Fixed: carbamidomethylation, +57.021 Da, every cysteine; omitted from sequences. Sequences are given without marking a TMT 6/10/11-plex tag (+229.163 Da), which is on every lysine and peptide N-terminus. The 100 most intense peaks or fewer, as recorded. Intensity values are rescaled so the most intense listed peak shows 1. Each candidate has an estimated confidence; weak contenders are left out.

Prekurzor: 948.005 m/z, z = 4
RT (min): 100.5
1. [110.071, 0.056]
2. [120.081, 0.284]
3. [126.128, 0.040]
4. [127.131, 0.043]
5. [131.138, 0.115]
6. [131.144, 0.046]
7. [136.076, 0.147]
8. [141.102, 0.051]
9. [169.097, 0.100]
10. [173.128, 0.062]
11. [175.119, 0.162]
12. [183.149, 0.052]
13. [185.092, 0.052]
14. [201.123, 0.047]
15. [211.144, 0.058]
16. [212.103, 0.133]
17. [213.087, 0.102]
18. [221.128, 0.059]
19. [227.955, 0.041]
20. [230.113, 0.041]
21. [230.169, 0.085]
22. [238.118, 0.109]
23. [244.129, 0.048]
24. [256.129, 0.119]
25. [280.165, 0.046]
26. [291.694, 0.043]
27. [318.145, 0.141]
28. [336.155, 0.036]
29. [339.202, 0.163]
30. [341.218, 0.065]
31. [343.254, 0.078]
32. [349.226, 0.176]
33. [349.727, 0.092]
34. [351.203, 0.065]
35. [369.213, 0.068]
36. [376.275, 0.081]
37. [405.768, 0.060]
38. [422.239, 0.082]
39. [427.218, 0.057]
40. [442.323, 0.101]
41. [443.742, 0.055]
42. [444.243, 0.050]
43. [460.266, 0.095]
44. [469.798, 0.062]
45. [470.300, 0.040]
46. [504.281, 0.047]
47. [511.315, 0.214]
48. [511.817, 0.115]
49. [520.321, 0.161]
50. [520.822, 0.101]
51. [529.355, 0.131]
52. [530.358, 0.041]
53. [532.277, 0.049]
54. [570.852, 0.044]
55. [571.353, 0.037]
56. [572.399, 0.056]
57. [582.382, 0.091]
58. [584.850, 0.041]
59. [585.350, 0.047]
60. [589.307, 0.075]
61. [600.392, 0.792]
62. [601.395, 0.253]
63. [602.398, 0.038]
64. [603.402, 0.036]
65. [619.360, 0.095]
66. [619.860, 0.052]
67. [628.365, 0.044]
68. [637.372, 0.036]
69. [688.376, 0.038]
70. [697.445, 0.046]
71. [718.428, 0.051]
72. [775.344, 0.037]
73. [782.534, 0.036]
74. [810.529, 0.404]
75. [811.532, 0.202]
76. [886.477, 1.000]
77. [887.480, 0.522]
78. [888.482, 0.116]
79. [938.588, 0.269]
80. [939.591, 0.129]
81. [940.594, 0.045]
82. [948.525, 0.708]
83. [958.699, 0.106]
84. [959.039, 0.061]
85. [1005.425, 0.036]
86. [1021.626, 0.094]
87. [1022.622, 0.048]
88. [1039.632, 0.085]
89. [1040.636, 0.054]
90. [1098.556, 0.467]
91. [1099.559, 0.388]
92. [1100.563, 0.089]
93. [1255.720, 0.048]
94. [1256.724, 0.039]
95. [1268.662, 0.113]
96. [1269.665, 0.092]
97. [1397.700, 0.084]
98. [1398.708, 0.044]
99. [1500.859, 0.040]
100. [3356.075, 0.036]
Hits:
* IVSAPLQTFSVGAPASLYCTVEGIPDPTVEWVR (90%)
PTMs: only the fixed ones; Elemental formula: C170[13C]4H271N40[15N]O51S; Intensity explained: 74%; Backbone bonds with an ion: 17 of 32; Source protein: Terribly reduced optic lobes, isoform BD (trol, A0ACD4DAU3); Organism: Drosophila melanogaster; Measured neutral mass: 3787.991 Da
Identified fragments: immonium F (120.081) | reporter (126.128) | reporter (127.131) | reporter (131.138) | reporter (131.144) | immonium Y (136.076) | int AP-CO (141.102) | int AP (169.097) | int SL-CO (173.128) | y(1) (175.119) | int PL-CO (183.149) | int PD-CO (185.092) | int SL (201.123) | int PL (211.144) | int QT-H2O (212.103) | int PD (213.087) | int QT (230.113) | tag ion (230.169) | int SAP-H2O (238.118) | int SVG (244.129) | int SAP (256.129) | int TFS-H2O (318.145) | int TFS (336.155) | int PLQ (339.202) | b(1) (343.254) | int SAPL (369.213) | int PTVE (427.218) | b(2) (442.323) | y(7)^2+ (443.742) | y(7)^2+ isotope (444.243) | y(3) (460.266) | b(3) (529.355) | b(3) isotope (530.358) | int PASLY (532.277) | a(4) (572.399) | b(4)-H2O (582.382) | y(4) (589.307) | b(4) (600.392) | b(4) isotope (601.395) | b(4) 2nd isotope (602.398) | y(5) (688.376) | b(5) (697.445) | a(6) (782.534) | b(6) (810.529) | b(6) isotope (811.532) | y(7) (886.477) | y(7) isotope (887.480) | y(7) 2nd isotope (888.482) | b(7) (938.588) | b(7) isotope (939.591) | b(7) 2nd isotope (940.594) | b(8)-H2O (1021.626) | b(8)-H2O isotope (1022.622) | b(8) (1039.632) | b(8) isotope (1040.636) | y(9) (1098.556) | y(9) isotope (1099.559) | y(9) 2nd isotope (1100.563) | b(10)-H2O (1255.720) | b(10)-H2O isotope (1256.724) | y(11) (1268.662) | y(11) isotope (1269.665) | y(12) (1397.700) | y(12) isotope (1398.708) | b(13) (1500.859)

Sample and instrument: The specimen is from Drosophila melanogaster. Recorded for this sample: material: embryos; time: 18-24 h after egg laying; extract: anti-HA immunoprecipitation; mixed conditions: BRWD3-HA IP and Oregon-R control IP, 3 replicates each. Peptides were produced with trypsin as the protease. The instrument in this experiment was Orbitrap Fusion; ions were fragmented by HCD.